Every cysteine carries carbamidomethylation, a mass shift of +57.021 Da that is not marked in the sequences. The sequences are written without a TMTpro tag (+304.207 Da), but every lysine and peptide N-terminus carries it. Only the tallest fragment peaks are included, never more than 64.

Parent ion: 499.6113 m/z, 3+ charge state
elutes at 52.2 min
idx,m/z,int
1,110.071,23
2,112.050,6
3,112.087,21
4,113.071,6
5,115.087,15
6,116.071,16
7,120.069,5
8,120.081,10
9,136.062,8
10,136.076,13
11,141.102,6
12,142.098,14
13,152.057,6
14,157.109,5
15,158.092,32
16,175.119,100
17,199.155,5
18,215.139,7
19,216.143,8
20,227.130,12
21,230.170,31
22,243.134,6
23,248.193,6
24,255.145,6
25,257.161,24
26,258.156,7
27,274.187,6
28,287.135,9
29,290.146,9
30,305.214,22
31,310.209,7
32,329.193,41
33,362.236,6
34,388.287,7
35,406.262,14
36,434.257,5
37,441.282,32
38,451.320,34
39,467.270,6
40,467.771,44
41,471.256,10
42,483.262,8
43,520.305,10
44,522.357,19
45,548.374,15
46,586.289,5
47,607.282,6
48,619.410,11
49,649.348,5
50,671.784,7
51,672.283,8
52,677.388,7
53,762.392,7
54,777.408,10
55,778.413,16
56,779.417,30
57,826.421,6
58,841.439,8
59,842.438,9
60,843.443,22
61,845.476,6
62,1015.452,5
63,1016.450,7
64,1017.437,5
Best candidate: TNENDPAK (confidence 0.90)
PTMs: only the fixed ones
Monoisotopic mass: 1495.8128 Da
Precursor mass error: -0.5 ppm
Explained intensity: 14%
Backbone bonds with an ion: 6 of 7
Protein's organism: Homo sapiens
Observed mass: 1495.812 Da
Residues whose order the peaks leave open: N4-D5
Assigned peaks: {"y1": 451.320, "cleaved tag": 305.214, "y2": 522.357, "b1": 406.262, "y3": 619.410, "b2": 520.305, "y3²⁺": 310.209, "b3": 649.348}

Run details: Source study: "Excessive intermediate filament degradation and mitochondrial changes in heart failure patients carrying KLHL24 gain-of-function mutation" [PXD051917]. This sample is of Homo sapiens origin. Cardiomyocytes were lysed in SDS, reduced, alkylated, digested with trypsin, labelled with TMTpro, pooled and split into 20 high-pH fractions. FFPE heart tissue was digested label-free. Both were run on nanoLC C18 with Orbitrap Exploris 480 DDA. The sample was digested using trypsin. Fragmentation was carried out by HCD, with Orbitrap Exploris 480 as the instrument.